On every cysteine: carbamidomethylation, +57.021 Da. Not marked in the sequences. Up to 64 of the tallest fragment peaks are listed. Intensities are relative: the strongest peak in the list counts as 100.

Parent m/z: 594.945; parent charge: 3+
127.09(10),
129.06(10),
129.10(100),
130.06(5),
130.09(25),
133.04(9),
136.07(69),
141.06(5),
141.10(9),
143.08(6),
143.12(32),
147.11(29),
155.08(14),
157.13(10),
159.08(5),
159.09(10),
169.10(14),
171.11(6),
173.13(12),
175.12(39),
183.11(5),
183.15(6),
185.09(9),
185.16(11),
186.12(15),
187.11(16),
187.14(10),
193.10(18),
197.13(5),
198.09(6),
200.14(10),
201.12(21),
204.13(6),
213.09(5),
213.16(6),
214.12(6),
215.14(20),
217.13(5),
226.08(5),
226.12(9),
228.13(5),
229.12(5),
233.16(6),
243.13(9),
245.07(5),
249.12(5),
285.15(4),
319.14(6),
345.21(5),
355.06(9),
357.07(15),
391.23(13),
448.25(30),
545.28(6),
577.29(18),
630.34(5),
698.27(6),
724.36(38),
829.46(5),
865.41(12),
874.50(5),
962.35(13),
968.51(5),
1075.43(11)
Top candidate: ENNKDDETLFEGPFK - 90%
Theoretical neutral mass: 1781.8108 Da
Explained intensity: 31%
Bonds covered: 5 of 14
Precursor neutral mass: 1781.813 Da
Order not shown by the fragments: E1-L9, P13-F14
Peak annotations:
127.09(10) (n/a),
129.06(10) (n/a),
129.10(100) (y1-H2O),
130.06(5) (n/a),
130.09(25) (y1-NH3),
133.04(9) (n/a),
136.07(69) (n/a),
141.06(5) (n/a),
141.10(9) (n/a),
143.08(6) (n/a),
143.12(32) (n/a),
147.11(29) (y1),
155.08(14) (n/a),
157.13(10) (n/a),
159.08(5) (n/a),
159.09(10) (n/a),
169.10(14) (n/a),
171.11(6) (n/a),
173.13(12) (n/a),
175.12(39) (n/a),
183.11(5) (n/a),
183.15(6) (n/a),
185.09(9) (n/a),
185.16(11) (n/a),
186.12(15) (n/a),
187.11(16) (n/a),
187.14(10) (n/a),
193.10(18) (n/a),
197.13(5) (n/a),
198.09(6) (n/a),
200.14(10) (n/a),
201.12(21) (n/a),
204.13(6) (n/a),
213.09(5) (n/a),
213.16(6) (n/a),
214.12(6) (n/a),
215.14(20) (n/a),
217.13(5) (n/a),
226.08(5) (b2-H2O),
226.12(9) (n/a),
228.13(5) (n/a),
229.12(5) (n/a),
233.16(6) (n/a),
243.13(9) (n/a),
245.07(5) (n/a),
249.12(5) (n/a),
285.15(4) (n/a),
319.14(6) (n/a),
345.21(5) (n/a),
355.06(9) (n/a),
357.07(15) (n/a),
391.23(13) (y3),
448.25(30) (y4),
545.28(6) (n/a),
577.29(18) (y5),
630.34(5) (n/a),
698.27(6) (b6-H2O),
724.36(38) (y6),
829.46(5) (n/a),
865.41(12) (n/a),
874.50(5) (n/a),
962.35(13) (n/a),
968.51(5) (n/a),
1075.43(11) (n/a)

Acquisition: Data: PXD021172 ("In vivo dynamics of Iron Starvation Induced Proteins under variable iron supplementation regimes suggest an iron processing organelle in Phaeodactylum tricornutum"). Sample organism: Phaeodactylum tricornutum. Recorded for this sample: material: cells. enzyme=trypsin. Spectra from Q Exactive Plus.